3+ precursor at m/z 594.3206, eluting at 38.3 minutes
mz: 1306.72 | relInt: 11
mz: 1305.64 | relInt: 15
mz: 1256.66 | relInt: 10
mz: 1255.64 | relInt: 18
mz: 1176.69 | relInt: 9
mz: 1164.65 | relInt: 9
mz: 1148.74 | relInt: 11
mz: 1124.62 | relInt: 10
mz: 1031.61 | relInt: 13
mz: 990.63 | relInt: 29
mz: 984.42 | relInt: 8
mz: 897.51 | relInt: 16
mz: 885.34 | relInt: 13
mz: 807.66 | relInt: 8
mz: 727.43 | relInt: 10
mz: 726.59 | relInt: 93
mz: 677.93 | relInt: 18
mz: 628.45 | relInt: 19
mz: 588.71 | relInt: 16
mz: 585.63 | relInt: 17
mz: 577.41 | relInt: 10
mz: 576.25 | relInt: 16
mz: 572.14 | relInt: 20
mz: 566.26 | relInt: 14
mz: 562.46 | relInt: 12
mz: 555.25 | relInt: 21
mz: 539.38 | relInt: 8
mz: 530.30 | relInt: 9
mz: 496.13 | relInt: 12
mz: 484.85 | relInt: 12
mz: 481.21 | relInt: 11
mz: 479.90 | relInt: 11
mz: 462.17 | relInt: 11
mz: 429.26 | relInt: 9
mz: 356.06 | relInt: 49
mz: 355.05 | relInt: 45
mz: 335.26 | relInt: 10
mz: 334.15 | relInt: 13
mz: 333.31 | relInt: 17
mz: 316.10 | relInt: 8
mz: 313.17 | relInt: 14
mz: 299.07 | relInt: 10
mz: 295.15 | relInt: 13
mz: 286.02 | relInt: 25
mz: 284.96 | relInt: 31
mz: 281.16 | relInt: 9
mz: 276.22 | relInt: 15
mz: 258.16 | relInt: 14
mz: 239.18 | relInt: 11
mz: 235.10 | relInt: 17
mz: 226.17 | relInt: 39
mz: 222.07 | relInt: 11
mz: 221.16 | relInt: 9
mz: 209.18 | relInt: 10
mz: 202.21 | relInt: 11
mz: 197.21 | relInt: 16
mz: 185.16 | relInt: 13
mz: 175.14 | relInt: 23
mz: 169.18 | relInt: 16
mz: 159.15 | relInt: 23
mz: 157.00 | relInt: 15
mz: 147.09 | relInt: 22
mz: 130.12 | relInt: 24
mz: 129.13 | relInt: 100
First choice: SNKPVMARPPLQWEK
Estimated probability: 0.99
Modifications: none; Calculated mass: 1779.9454 Da; Mass error: -3.1 ppm; Intensity explained: 39%; Cleavages seen: 9 of 14; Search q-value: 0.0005; Observed mass: 1779.940 Da
Fragment ions: y1-H2O 129.13, y12²⁺ 726.59, b7-H2O²⁺ or b7-NH3²⁺ 356.06, imm(W) 159.15, y1 147.09, y10²⁺ 628.45, y11²⁺ 677.93, y10 1255.64, y7 897.51, y2 276.22, b3-NH3 313.17, y2-H2O 258.16, y12³⁺ 484.85, b2 202.21, y3 462.17, y9 1124.62, y10 isotope 1256.66

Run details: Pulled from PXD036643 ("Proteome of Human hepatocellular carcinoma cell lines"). Origin (species): Homo sapiens. Sample conditions: run type: fraction series; strain: HCCLM3; material: cultured cells; health: hepatocellular carcinoma; medium: DMEM with 10% fetal bovine serum; extract: whole-cell lysate tryptic peptides, high-pH reversed-phase fractionated; fraction: 6. The proteins underwent trypsin digestion. Spectra from Q Exactive HF, fragmentation method HCD. Fragment tolerance: 0.5 m/z.